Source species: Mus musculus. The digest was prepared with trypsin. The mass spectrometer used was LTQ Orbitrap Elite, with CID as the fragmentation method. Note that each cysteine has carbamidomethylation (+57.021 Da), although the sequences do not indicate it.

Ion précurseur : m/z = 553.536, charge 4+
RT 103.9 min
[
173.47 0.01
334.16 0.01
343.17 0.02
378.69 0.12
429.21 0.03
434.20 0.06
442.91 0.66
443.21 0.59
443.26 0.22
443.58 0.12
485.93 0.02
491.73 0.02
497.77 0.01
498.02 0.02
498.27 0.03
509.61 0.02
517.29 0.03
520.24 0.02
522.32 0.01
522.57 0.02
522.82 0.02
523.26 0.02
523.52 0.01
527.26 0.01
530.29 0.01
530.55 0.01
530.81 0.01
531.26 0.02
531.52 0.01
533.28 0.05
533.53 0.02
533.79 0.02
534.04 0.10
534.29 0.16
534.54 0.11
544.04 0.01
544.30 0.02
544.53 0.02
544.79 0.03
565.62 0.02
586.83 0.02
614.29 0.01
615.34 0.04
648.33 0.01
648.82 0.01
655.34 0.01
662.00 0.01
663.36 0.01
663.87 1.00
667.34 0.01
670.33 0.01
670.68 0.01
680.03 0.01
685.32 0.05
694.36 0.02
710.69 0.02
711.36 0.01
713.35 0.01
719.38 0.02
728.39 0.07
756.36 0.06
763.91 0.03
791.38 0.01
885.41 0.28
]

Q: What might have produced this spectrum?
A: DSRPASAAEPGGSLRELGVWR [99%]

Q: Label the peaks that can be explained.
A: 334.16: b7-H2O++, 343.17: b7++, 378.69: b8++, 434.20: b9-H2O++, 442.91: y12+++, 443.21: b9++, 485.93: y13+++, 491.73: b10++, 509.61: y14+++, 517.29: y4, 520.24: b11++, 527.26: b5, 533.28: y15+++, 565.62: b17+++, 586.83: y10++, 614.29: b6, 615.34: y11++, 663.87: y12++, 685.32: b7, 719.38: y13-H2O++, 728.39: y13++, 756.36: b8, 763.91: y14++, 791.38: b16++, 885.41: b9

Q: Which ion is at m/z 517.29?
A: Assignment for m/z 517.29: y4, i.e. the last 4 residues (GVWR), charge 1+.

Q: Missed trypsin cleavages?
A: 1 (after R15).